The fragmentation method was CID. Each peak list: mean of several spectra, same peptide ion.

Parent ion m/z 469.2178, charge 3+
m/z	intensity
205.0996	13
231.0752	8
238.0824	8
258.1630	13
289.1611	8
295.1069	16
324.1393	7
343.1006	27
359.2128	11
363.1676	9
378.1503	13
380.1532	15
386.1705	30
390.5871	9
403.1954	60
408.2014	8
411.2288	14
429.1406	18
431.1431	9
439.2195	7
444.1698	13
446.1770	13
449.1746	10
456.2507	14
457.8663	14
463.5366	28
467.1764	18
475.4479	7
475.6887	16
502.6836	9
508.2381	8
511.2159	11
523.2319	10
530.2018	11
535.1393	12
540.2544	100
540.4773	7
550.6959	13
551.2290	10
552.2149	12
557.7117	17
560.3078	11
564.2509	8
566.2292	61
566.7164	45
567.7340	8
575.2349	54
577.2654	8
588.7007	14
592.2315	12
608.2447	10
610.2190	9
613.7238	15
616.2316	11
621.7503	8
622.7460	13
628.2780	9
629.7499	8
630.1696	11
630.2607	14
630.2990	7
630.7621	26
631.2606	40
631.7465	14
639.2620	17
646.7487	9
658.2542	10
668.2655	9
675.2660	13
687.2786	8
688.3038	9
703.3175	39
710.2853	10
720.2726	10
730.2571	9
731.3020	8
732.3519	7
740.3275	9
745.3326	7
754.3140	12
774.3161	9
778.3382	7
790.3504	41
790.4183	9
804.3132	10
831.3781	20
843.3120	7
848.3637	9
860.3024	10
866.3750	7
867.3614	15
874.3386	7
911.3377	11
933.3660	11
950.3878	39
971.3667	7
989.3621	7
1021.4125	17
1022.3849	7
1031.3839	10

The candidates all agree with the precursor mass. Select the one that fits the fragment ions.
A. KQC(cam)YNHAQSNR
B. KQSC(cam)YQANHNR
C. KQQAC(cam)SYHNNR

Answer: C, KQQAC(cam)SYHNNR. Matches (b and y ions) = 4 for A, 5 for B and 13 for C.

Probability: 0.99
Annotated peaks: y_2 = 289.1611, y_3-NH3 = 386.1705, y_3 = 403.1954, b_4-NH3 = 439.2195, b_4 = 456.2507, parent-NH3 3+ = 463.5366, y_7-NH3 2+ = 467.1764, y_7 2+ = 475.6887, y_8-NH3 2+ = 502.6836, y_8 2+ = 511.2159, y_4-NH3 = 523.2319, y_4 = 540.2544, y_9-H2O 2+ = 566.2292, y_9-NH3 2+ = 566.7164, y_9 2+ = 575.2349, y_10-H2O 2+ = 630.2607, y_10-NH3 2+ = 630.7621, y_10-NH3 2+ M+1 = 631.2606, y_10 2+ = 639.2620, b_6 = 703.3175, y_6 = 790.3504, b_7-H2O = 848.3637, b_7 = 866.3750, y_7-NH3 = 933.3660, y_7 = 950.3878, y_8 = 1021.4125